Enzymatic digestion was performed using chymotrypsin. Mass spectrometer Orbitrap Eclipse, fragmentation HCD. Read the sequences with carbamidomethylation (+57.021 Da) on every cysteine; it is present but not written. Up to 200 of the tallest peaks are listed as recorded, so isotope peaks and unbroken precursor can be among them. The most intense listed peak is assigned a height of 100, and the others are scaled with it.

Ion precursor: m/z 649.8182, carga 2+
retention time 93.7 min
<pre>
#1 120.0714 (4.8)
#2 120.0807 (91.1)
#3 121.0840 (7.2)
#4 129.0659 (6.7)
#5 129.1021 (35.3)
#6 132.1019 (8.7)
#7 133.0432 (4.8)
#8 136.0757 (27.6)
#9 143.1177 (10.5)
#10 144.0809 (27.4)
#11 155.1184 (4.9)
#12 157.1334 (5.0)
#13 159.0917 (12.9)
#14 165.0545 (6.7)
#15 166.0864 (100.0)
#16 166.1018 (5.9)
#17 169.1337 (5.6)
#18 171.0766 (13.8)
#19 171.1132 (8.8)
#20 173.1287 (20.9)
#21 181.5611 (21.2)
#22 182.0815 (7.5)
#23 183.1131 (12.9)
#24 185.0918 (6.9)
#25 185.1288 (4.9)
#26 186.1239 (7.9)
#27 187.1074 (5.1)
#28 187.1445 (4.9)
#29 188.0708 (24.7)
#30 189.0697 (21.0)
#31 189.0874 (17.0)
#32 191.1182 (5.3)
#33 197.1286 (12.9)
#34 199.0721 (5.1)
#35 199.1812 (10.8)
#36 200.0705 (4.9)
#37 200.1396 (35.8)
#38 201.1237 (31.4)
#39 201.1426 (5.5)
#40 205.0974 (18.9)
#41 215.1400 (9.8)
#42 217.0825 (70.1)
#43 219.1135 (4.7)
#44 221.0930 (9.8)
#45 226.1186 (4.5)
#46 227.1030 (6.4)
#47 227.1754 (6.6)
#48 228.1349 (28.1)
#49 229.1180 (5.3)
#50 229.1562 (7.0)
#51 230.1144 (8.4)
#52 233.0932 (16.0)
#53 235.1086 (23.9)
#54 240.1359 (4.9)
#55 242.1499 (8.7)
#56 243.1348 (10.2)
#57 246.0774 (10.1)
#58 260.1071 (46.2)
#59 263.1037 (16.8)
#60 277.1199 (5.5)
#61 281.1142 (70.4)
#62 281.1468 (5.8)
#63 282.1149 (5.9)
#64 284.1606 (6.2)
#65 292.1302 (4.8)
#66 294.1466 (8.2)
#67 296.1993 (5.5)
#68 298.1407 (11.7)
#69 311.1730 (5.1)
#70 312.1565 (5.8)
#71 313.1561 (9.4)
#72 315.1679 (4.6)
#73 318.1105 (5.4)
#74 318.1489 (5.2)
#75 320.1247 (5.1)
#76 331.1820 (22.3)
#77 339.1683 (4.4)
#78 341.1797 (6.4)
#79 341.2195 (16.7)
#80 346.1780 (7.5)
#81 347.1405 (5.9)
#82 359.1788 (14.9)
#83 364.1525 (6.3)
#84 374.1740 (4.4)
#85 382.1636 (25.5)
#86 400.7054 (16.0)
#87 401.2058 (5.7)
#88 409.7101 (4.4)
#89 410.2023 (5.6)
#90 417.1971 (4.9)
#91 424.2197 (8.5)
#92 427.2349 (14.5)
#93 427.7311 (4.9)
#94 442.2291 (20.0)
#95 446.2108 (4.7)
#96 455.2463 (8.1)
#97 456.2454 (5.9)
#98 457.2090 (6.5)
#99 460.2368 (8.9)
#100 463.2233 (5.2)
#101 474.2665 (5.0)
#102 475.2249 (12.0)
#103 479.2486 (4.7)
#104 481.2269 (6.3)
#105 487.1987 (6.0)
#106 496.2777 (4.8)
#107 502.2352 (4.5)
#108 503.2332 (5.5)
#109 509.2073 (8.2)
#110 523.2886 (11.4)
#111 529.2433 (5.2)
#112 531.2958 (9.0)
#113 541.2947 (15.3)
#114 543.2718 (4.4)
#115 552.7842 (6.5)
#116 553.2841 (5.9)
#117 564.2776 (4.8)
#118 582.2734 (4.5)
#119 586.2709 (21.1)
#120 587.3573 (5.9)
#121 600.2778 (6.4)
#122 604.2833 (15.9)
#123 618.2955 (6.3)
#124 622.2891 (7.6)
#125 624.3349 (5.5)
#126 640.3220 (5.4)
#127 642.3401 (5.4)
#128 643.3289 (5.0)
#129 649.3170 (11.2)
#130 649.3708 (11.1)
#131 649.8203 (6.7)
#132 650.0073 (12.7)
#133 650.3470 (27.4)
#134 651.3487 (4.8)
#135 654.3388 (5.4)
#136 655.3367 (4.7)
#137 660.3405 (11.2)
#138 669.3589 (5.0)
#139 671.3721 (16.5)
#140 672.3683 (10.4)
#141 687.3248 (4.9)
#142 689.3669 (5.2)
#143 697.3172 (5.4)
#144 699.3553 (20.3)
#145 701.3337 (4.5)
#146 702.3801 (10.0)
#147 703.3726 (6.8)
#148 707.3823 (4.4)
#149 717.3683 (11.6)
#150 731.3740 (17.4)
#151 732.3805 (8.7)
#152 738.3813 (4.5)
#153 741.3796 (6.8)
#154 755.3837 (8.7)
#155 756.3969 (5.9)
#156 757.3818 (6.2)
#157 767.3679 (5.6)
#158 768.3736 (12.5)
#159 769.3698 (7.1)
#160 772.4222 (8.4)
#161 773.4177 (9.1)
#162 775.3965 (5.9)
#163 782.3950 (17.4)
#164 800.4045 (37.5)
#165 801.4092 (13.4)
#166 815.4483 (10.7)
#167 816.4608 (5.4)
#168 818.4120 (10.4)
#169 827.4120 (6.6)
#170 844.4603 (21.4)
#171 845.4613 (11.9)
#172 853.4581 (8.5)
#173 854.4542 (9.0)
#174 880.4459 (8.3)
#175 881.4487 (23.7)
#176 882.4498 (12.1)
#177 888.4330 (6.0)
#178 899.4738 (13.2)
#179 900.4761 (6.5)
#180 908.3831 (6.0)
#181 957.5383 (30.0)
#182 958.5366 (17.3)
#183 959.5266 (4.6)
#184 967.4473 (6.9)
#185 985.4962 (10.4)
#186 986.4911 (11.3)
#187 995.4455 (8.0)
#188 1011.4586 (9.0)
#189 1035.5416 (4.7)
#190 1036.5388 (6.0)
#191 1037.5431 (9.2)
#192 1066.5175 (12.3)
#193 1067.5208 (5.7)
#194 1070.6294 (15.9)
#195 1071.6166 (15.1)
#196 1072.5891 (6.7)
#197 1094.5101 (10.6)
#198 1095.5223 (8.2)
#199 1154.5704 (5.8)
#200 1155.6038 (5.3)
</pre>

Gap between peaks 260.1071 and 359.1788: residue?
Between the peaks lies a gap of 99.0717, matching valine (V), for which the residue mass is 99.0684.

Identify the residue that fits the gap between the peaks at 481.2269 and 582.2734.
Gap 101.0465: threonine (T), residue mass 101.0477.

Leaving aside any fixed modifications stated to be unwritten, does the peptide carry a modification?
No, none to report.

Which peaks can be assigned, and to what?
166.0864 is y(1) +F | 281.1142 is y(2) +D | 382.1636 is y(3) +T | 481.2269 is y(4) +V | 582.2734 is y(5) +T | 189.0697 is b(2) +MG | 260.1071 is b(3) +A | 359.1788 is b(4) +V | 446.2108 is b(5) +S | 503.2332 is b(6) +G | 604.2833 is b(7) +T | 717.3683 is b(8) +L | 818.4120 is b(9) +T | 263.1037 is y(2)-18 | 364.1525 is y(3)-18 | 463.2233 is y(4)-18 | 564.2776 is y(5)-18 | 586.2709 is b(7)-18 | 699.3553 is b(8)-18 | 800.4045 is b(9)-18 | 899.4738 is b(10)-18 | 331.1820 is a(4) | 689.3669 is a(8) | 649.8203 is prec^2 | 228.1349 is int(GAV) | 315.1679 is int(GAVS) | 417.1971 is int(TVTD) | 120.0807 is imm. F | 121.0840 is imm. F isotope | 282.1149 is y(2) isotope | 801.4092 is b(9)-18 isotope | 900.4761 is b(10)-18 isotope

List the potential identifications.
MGAVSGTLTVTDF (confident)